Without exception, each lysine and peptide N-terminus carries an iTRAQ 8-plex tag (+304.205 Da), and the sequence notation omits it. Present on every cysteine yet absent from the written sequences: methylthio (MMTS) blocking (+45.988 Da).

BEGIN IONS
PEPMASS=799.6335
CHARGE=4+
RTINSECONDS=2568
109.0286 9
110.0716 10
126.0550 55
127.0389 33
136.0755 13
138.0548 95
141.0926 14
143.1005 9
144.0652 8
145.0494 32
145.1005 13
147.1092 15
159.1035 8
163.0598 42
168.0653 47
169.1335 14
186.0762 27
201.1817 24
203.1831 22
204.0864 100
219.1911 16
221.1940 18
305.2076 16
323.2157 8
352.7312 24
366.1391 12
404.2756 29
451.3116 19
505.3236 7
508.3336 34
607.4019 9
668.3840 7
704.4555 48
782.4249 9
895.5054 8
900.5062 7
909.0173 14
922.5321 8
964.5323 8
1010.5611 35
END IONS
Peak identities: y1 +K 451.3116, y2 +G 508.3336, y3 +V 607.4019, y4 +P 704.4555, y4++ 352.7312, y6 +SM 922.5321, b1 +V 404.2756, b2 +T 505.3236, b3 +Y 668.3840, b4 +N 782.4249, b5 +L 895.5054, b6-H2O 964.5323, oxonium HexNAc fragment 138.0548, oxonium HexNAc fragment 144.0652, oxonium HexNAc-2H2O 168.0653, oxonium HexNAc-H2O 186.0762, oxonium HexNAc 204.0864, oxonium HexHexNAc 366.1391, Y0++ 909.0173, Y1++ 1010.5611, immonium Y 136.0755, cleaved tag 305.2076
Assignment: VTYN[Glycan:HexNAc2Hex6]LSMPVGK
Probability: 0.90
Explained intensity: 62% | Cleavages seen: 9 of 10 | Order not fixed by the main ion series: S6-M7

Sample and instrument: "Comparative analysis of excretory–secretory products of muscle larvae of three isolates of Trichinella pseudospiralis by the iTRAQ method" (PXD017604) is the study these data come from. Organism(s): Trichinella pseudospiralis. ES proteins digested enzymatically, labelled with iTRAQ (113/117 USA, 114/118 AUS, 115/119 RUS), pooled and fractionated; LC-MS/MS on Q Exactive. Recorded for this sample: material: excretory-secretory products of muscle larvae; time: muscle larva stage; isolates mixed: USA, Australia, Russia (2 channels each). Digestion of the proteins employed trypsin. The instrument used was Q Exactive.